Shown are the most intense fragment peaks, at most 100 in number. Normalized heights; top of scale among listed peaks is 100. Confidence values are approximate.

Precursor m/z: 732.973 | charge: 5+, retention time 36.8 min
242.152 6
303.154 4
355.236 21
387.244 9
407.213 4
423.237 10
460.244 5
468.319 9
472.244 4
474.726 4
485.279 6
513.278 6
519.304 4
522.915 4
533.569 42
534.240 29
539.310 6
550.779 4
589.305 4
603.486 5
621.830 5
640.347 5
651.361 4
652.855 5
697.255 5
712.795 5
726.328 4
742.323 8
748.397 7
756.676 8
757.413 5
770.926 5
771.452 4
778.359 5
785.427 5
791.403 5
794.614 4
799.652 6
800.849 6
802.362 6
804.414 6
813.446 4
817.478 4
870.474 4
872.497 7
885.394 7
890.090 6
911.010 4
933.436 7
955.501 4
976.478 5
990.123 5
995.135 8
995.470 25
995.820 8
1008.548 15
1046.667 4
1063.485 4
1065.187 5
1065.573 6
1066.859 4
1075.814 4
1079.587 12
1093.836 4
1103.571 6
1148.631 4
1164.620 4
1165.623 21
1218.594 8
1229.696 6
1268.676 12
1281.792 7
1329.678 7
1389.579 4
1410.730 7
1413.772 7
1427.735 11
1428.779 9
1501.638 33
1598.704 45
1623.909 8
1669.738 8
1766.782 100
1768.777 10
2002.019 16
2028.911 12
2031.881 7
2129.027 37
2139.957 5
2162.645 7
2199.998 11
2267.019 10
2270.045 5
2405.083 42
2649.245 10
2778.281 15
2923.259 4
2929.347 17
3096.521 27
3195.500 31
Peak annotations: 1501.638 (y13), 1598.704 (y14 +P), 533.569 (y14(3+)), 1669.738 (y15 +A), 1766.782 (y16 +P), 933.436 (y17(2+) +V), 2028.911 (y18 +Y), 2267.019 (y20 +HT), 995.135 (y26(3+)), 1065.187 (y28(3+) +PL), 355.236 (b3 +LLQ), 468.319 (b4 +L), 742.323 (y13-H2O(2+)), 995.470 (y26(3+) 13C)
Proposed sequence: LLQLPLGFLYVHHTYVPAPPCTDFTRCAANM[Oxidation]R - more likely than not / LLQLPLGFLYVHHTYVPAPP[Oxidation]CTDFTRCAANMR - less likely
Observed mass: 3659.829 Da

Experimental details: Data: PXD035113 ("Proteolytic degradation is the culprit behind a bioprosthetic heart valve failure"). Organism(s): Homo sapiens. Proteolysis was carried out with trypsin. The instrument in this experiment was maXis.